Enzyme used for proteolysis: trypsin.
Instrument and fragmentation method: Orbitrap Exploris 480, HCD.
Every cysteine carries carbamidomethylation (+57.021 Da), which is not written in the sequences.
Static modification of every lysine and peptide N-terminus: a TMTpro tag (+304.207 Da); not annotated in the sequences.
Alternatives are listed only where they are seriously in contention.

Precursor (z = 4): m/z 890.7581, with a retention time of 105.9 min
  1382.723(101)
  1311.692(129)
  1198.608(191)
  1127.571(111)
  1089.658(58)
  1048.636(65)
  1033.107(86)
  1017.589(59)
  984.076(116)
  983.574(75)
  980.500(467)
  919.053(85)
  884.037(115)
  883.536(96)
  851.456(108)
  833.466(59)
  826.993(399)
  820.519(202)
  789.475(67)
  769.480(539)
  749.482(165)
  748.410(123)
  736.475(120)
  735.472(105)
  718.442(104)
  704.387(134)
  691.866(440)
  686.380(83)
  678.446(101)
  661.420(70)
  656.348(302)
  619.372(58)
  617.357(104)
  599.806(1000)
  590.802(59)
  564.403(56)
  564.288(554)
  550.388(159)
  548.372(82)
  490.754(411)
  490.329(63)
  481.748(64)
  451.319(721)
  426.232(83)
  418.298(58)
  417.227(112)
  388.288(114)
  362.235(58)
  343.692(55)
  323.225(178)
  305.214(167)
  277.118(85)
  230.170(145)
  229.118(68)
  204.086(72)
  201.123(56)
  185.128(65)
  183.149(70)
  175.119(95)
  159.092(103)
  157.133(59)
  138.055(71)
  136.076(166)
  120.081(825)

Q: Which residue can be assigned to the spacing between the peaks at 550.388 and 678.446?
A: The spacing comes out at 128.058. That corresponds to glutamine (Q), residue mass 128.059.

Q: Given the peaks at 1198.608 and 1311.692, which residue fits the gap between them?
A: A difference of 113.084 is observed; it matches leucine or isoleucine (L/I), residue mass 113.084.

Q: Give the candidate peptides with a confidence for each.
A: GPGTSFEFALAIVEALN(deam)GKEVAAQVK
How sure: 99%
Close rivals: none

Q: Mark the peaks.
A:
451.319 y1 +K
550.388 y2 +V
678.446 y3 +Q
749.482 y4 +A
820.519 y5 +A
1048.636 y7 +EV
769.480 y9^2 +GK
826.993 y10^2 +N(deam)
883.536 y11^2 +L
919.053 y12^2 +A
983.574 y13^2 +E
1033.107 y14^2 +V
1089.658 y15^2 +I
362.235 b1 +G
617.357 b4 +PGT
704.387 b5 +S
851.456 b6 +F
980.500 b7 +E
1127.571 b8 +F
1198.608 b9 +A
1311.692 b10 +L
1382.723 b11 +A
661.420 y3-NH3
686.380 b5-H2O
157.133 int AL-CO
185.128 int AL
201.123 int VE-CO
229.118 int VE
277.118 int FE
490.329 int GK
619.372 int GKE
718.442 int LN(deam)GK
120.081 immonium F
305.214 whole tag
884.037 y11^2 13C
984.076 y13^2 13C

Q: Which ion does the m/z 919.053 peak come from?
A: m/z: 919.053 | Ion: y12^2 | Description: the last 12 residues (ALNGKEVAAQVK), charge 2+

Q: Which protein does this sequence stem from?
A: Parkinson disease protein 7 (PARK7, Q99497), residues 157 to 182.

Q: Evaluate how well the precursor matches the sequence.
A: Referenced to the computed m/z of 890.7603, the error is -2.4 ppm.

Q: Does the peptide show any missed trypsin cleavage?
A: After K19; 1 in total.